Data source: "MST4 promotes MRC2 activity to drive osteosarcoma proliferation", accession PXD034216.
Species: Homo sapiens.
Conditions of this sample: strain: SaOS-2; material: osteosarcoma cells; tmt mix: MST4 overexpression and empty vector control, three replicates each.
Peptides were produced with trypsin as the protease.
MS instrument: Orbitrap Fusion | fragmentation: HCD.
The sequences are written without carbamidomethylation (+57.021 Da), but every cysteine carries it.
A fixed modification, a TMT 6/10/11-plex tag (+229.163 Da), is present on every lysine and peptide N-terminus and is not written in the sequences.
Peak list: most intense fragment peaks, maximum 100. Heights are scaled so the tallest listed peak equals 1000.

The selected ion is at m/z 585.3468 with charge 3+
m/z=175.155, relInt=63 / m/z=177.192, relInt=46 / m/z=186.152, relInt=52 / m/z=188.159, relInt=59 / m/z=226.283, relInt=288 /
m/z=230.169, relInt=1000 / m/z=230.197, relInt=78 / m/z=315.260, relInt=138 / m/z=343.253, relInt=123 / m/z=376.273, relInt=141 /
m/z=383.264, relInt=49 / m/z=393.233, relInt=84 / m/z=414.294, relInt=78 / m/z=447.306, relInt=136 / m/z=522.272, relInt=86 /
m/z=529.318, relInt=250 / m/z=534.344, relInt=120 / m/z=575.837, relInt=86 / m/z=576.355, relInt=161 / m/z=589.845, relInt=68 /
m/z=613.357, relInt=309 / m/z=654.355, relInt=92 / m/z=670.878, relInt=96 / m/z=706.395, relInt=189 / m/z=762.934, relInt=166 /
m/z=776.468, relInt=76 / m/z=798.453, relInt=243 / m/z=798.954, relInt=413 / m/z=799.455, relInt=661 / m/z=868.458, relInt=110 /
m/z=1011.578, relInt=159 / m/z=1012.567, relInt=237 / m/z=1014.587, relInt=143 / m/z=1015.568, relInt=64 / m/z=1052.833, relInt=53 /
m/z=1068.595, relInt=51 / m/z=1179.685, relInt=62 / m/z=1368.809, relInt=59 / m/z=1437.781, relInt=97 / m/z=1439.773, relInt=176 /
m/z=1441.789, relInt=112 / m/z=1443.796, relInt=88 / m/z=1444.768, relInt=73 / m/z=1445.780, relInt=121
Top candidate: LADKYEEAK
Certainty: secure
Precursor mass error: -2.5 ppm; From protein: Nuclear pore complex protein Nup88 (NUP88, Q99567); Order not shown by the fragments: Y5-E6
Fragment matches:
230.169 → tag ion
315.260 → a1
343.253 → b1
376.273 → y1
414.294 → b2
447.306 → y2
529.318 → b3
576.355 → y3
589.845 → b6(2+)
613.357 → y6(2+)
654.355 → b7(2+)
670.878 → y7(2+)
706.395 → y8(2+)
868.458 → y5